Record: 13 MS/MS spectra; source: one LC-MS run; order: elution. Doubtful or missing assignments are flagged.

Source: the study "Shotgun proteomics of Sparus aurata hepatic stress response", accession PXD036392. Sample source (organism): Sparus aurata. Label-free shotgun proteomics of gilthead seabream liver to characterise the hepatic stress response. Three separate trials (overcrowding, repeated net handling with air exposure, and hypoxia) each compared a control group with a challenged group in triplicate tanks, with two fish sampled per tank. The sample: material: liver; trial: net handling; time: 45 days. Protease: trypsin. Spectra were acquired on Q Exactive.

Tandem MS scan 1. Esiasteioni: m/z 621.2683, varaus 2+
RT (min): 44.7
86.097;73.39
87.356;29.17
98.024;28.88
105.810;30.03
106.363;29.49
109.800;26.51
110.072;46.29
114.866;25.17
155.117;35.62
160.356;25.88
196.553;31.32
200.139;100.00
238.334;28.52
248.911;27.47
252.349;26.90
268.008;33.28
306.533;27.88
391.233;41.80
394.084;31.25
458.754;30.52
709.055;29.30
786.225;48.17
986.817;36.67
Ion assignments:
y3: 391.233
a2: 200.139
imm. L/I: 86.097
Possible identities:
  NISC[Carbamidomethyl]C[Carbamidomethyl]ESPFK: 0.60
  something else: 0.40

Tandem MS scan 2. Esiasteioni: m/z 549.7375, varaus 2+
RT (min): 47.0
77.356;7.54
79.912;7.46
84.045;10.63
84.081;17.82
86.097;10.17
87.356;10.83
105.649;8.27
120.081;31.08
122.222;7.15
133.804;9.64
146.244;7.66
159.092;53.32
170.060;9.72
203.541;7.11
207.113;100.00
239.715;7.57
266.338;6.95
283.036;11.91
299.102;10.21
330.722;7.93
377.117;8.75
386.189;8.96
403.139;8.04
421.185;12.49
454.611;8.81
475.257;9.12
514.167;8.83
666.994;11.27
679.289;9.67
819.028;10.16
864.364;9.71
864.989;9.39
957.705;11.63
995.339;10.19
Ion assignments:
y6: 864.364
b3: 421.185
a2: 207.113
internal-QNC[Carbamidomethyl]: 403.139
imm. E-H2O: 84.045
imm. K-NH3: 84.081
imm. F: 120.081
imm. W: 159.092
Possible identities:
  SFWEQNC[Carbamidomethyl]K: 0.90
Chemical formula: C48H67N13O15S
Precursor error: +0.4 ppm
Intensity explained: 51%
Bond coverage: 2 of 7

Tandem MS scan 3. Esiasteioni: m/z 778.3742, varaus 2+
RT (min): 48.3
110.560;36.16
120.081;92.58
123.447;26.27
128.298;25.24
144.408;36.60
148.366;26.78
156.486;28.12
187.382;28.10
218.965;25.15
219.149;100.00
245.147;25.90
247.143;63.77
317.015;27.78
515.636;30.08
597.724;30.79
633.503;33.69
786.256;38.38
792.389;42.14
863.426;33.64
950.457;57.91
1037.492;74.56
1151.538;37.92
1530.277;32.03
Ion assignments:
y7: 792.389
y8: 863.426
y9: 950.457
y10: 1037.492
y11: 1151.538
b2: 247.143
a2: 219.149
imm. F: 120.081
Possible identities:
  VFSANSSAAC[Carbamidomethyl]TELAK: 0.90
Chemical formula: C65H106N18O24S
Precursor error: -0.6 ppm
Intensity explained: 53%
Bond coverage: 6 of 14

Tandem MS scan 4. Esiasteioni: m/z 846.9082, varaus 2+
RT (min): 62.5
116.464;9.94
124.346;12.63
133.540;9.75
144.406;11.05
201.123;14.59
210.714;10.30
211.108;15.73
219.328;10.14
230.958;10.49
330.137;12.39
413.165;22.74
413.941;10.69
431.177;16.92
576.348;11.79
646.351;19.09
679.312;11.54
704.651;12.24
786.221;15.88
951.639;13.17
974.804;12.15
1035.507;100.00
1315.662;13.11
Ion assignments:
y6: 646.351
y9: 1035.507
b4: 431.177
b2-H2O: 211.108
b4-H2O: 413.165
a2: 201.123
Possible identities:
  EVSDVQPYEGETALR: 0.60
  something else: 0.40

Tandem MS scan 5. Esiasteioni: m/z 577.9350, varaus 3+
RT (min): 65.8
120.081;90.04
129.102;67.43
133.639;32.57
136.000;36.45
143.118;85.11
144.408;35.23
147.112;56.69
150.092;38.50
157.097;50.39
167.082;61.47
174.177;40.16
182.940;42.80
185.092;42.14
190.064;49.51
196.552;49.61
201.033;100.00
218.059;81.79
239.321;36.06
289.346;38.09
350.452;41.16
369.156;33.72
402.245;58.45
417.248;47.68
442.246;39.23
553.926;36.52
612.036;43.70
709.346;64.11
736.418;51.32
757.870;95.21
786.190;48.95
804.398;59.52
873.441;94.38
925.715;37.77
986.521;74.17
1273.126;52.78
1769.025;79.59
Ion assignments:
y1: 147.112
y6: 804.398
y11^2: 709.346
y12^2: 757.870
b2: 218.059
y1-H2O: 129.102
a2: 190.064
imm. F: 120.081
Possible identities:
  GC[Carbamidomethyl]PSLFEHWQSQQK: 0.90
Chemical formula: C76H110N22O23S
Precursor error: -0.2 ppm
Intensity explained: 28%
Bond coverage: 4 of 13

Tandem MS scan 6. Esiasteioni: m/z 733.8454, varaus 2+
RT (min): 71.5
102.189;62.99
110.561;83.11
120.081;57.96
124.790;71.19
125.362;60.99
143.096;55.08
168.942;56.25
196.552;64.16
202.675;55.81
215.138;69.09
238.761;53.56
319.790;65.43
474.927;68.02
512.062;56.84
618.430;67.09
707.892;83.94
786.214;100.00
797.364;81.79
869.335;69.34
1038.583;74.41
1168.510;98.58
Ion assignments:
y6: 797.364
y9: 1168.510
imm. F: 120.081
Possible identities:
  GLQSFHDFSC[Carbamidomethyl]IR: 0.60
  something else: 0.40

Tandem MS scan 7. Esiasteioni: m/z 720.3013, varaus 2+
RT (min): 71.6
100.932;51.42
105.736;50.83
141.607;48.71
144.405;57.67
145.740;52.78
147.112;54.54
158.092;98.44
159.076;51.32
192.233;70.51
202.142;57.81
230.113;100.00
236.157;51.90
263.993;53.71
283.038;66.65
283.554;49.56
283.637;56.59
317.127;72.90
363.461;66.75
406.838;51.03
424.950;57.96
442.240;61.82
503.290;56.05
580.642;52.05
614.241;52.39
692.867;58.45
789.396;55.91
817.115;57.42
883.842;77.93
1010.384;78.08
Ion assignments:
y1: 147.112
y9: 1010.384
b3: 317.127
a2: 158.092
Possible identities:
  NAMLDC[Carbamidomethyl]AGDVMDK: 0.90
Chemical formula: C56H94N16O22S3
Precursor error: -0.7 ppm
Intensity explained: 17%
Bond coverage: 3 of 12

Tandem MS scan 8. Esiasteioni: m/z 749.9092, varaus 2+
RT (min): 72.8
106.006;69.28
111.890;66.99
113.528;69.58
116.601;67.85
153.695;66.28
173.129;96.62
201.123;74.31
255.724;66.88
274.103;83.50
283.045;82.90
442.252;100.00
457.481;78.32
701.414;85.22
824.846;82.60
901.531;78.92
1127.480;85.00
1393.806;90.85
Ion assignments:
y7: 701.414
y9: 901.531
b2: 201.123
a2: 173.129
internal-TGD: 274.103
Possible identities:
  VTGDPGATVGLVAVDK: 0.60
  something else: 0.40

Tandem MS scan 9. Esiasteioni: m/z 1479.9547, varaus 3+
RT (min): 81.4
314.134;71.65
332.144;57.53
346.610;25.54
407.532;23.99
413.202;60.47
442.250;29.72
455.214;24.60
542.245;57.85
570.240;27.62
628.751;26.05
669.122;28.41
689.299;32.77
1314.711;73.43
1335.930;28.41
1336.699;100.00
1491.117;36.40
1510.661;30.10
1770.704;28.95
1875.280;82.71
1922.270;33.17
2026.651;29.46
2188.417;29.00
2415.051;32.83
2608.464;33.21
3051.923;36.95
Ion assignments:
y32^2: 1875.280
b3: 332.144
b6: 689.299
b3-H2O: 314.134
b4-H2O: 413.202
b5-H2O: 542.245
internal-VEEP: 455.214
internal-PIDED: 570.240
Possible identities:
  TETVEEPIDEDAEATEEPEKETDEEEAEVEEEEEDKEK: 0.60
  something else: 0.40

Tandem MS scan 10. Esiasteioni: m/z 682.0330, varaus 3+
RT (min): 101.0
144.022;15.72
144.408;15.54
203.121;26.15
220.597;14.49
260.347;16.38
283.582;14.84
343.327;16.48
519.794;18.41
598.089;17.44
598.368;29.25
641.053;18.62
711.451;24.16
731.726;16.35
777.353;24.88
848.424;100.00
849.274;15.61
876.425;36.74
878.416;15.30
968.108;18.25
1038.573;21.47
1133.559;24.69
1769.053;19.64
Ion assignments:
y7: 777.353
y8: 876.425
b6: 598.368
b7: 711.451
b10-NH3: 1038.573
b16-NH3^2: 848.424
Possible identities:
  RTVIAGLEQSLVGVC[Carbamidomethyl]EGQK: 0.60
  something else: 0.40

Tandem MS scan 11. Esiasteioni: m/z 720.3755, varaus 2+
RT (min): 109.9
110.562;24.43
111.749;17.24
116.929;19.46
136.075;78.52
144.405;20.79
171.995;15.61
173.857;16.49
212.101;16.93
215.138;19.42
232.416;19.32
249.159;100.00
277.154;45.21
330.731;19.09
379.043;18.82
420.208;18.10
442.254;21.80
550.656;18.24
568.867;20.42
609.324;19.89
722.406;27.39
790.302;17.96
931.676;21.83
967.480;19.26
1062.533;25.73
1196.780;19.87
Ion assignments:
y5: 609.324
y6: 722.406
y9: 1062.533
b2: 277.154
a2: 249.159
internal-PN: 212.101
internal-IT: 215.138
imm. Y: 136.075
Possible identities:
  YITPNELADLYK: 0.90
Chemical formula: C67H102N14O21
Precursor error: +1.4 ppm
Intensity explained: 50%
Bond coverage: 4 of 11

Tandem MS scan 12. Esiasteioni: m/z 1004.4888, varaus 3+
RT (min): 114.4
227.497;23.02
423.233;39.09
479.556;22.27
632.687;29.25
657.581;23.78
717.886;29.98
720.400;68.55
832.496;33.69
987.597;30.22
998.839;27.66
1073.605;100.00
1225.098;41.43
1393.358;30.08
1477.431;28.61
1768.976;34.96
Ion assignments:
y3: 423.233
y6: 720.400
y9: 1073.605
y22^2: 1225.098
Possible identities:
  YYVHGIASFVSGYGC[Carbamidomethyl]NYPQKPTVFTR: 0.60
  something else: 0.40

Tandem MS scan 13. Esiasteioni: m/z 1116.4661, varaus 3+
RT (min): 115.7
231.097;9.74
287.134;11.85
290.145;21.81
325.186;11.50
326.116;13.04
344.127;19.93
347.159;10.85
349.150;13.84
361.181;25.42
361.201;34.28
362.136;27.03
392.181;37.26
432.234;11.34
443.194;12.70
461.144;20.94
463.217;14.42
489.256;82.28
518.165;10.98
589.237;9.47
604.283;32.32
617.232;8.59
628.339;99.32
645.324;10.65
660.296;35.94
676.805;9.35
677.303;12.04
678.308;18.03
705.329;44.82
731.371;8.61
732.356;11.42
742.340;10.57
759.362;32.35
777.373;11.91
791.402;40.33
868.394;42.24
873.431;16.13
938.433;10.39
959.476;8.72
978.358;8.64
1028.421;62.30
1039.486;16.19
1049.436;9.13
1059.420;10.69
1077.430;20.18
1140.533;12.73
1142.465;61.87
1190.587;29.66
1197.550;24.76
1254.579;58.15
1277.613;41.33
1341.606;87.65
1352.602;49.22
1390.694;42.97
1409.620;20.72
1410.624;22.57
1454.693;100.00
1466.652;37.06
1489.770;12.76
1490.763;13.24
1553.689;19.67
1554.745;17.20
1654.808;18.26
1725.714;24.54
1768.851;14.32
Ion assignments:
y2: 361.201
y3: 432.234
y4: 489.256
y5: 604.283
y6: 705.329
y7: 868.394
y8: 1028.421
y9: 1142.465
y11: 1352.602
y11^2: 676.805
y12: 1409.620
y13: 1466.652
y14: 1553.689
y16: 1725.714
b2: 231.097
b3: 362.136
b10: 978.358
b11: 1077.430
b3-H2O: 344.127
b4-H2O: 443.194
b11-H2O: 1059.420
a11: 1049.436
internal-PLN: 325.186
internal-C[Carbamidomethyl]QGD: 461.144
y11^2+i: 677.303
y12+i: 1410.624
Possible identities:
  ETMVC[Carbamidomethyl]AGGDGVISGC[Carbamidomethyl]QGDSGGPLNC[Carbamidomethyl]YTDGAWR: 0.99
Chemical formula: C135H207N41O51S4
Precursor error: +0.5 ppm
Intensity explained: 42%
Bond coverage: 17 of 31